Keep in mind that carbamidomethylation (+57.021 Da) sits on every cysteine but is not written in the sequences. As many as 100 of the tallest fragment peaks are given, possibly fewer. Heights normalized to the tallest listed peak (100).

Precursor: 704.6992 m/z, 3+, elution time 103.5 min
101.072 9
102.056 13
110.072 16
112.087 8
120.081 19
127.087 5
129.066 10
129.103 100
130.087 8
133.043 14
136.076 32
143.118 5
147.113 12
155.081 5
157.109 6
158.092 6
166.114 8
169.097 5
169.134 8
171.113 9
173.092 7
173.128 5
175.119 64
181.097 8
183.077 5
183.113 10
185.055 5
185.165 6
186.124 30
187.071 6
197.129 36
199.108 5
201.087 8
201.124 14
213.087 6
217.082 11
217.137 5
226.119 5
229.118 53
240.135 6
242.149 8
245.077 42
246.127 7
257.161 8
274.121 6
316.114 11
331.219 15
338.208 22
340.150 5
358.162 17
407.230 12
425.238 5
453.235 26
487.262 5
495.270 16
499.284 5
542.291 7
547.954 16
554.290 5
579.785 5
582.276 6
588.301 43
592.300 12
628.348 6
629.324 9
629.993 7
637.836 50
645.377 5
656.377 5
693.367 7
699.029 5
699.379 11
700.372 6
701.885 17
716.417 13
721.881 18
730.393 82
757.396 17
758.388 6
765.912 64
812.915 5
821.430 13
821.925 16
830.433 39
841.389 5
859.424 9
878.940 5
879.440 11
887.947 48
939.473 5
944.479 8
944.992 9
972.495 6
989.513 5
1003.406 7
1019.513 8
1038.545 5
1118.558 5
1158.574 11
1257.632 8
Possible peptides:
  (pyro)-QILDEAGKVGELCAGKERR | 0.99
Mods: cyclisation to pyroglutamate on the N-terminus | Elemental formula: C88H150N28O30S | Theoretical neutral mass: 2111.0793 Da | Precursor error: -1.7 ppm | Matched intensity: 70% | Cleavages seen: 13 of 18 | Protein: Vinculin (VCL, P18206) | Species: Homo sapiens | Observed mass: 2111.076 Da
Annotated peaks: 101.072 immonium Q, 102.056 immonium E, 112.087 immonium R-NH3, 129.066 int AG, 133.043 immonium C(cam), 157.109 y1-H2O, 158.092 y1-NH3, 166.114 y2²⁺, 173.092 int EA-CO, 175.119 y1, 183.077 int EA-H2O, 186.124 int GK, 187.071 int GE, 197.129 a2, 201.087 int EA, 201.124 int LD-CO, 217.082 int DE-CO, 229.118 int LD, 245.077 int DE, 246.127 int LC-CO, 257.161 int AGK, 274.121 int LC, 316.114 int DEA, 331.219 y2, 338.208 b3, 340.150 int LDE-H2O, 358.162 int LDE, 425.238 a4, 453.235 b4, 495.270 y8²⁺, 579.785 y10-NH3²⁺, 582.276 b5, 588.301 y10²⁺, 592.300 y16³⁺, 628.348 y5-NH3, 629.324 y11-NH3²⁺, 629.993 y17³⁺, 637.836 y11²⁺, 645.377 y5, 693.367 y12-NH3²⁺, 699.029 p-NH3³⁺, 701.885 y12²⁺, 716.417 y6, 721.881 y13-NH3²⁺, 730.393 y13²⁺, 757.396 y14-NH3²⁺, 765.912 y14²⁺, 821.430 y15-H2O²⁺, 821.925 y15-NH3²⁺, 830.433 y15²⁺, 859.424 y7-NH3, 878.940 y16-H2O²⁺, 879.440 y16-NH3²⁺, 887.947 y16²⁺, 972.495 y8-NH3, 1158.574 y10-NH3, 1257.632 y11-NH3

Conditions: The specimen is from Homo sapiens. Sample details: material: peripheral blood mononuclear cells; treatment: untreated control; extract: cytoplasmic proteins; method: LC-MS/MS, Q Exactive. Proteins were cut into peptides with trypsin. Peptide fragmentation: HCD.